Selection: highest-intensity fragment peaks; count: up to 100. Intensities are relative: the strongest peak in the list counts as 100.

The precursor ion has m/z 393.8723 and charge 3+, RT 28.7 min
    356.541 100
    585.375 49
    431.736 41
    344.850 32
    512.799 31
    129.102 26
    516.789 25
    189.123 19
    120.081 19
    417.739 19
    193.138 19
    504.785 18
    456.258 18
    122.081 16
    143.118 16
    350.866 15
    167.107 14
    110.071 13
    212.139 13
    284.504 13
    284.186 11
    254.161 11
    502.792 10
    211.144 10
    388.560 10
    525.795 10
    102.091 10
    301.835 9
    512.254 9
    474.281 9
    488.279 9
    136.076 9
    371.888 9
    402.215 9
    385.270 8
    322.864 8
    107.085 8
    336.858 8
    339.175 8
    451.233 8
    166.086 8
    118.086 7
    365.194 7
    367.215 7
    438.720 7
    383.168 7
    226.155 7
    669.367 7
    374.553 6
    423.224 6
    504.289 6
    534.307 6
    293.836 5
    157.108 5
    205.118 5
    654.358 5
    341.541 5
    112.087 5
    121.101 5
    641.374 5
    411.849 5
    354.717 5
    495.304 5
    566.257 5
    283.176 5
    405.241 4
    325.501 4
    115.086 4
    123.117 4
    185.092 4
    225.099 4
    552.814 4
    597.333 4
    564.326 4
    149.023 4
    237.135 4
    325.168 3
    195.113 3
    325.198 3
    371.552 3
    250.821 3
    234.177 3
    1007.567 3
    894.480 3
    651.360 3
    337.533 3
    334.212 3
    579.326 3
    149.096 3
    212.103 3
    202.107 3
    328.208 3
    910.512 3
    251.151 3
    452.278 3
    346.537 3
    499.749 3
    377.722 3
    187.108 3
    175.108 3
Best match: RPGRFDREF
Posterior probability: 90%
Other possibilities: none in contention
Modified residues: none; Precursor error: +0.5 ppm; Backbone bonds with an ion: 5 of 8; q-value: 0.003; Neutral mass: 1178.595 Da; Residues whose order the peaks leave open: G3-F5, R7-E8
Fragment ions: 112.087 -> R-NH3 immonium; 120.081 -> F immonium; 166.086 -> y1; 237.135 -> b2-NH3; 254.161 -> b2; 365.194 -> b6++; 451.233 -> y3; 512.254 -> y8++; 566.257 -> y4

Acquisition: organism=Homo sapiens. The study asks whether HLA class I presents immunogenic cryptic peptides from noncoding genomic regions in ovarian cancer. HLA-I immunopeptidomics combined with RNA sequencing was applied to five metastatic ovarian tumors, and prioritized cryptic peptides were tested for stimulation of autologous CD8+ T cells. Sample conditions: clinical group: metastatic ovarian cancer; extract: HLA class I immunopeptidome. The peptides were measured without protease digestion. Measured on Orbitrap Eclipse (HCD).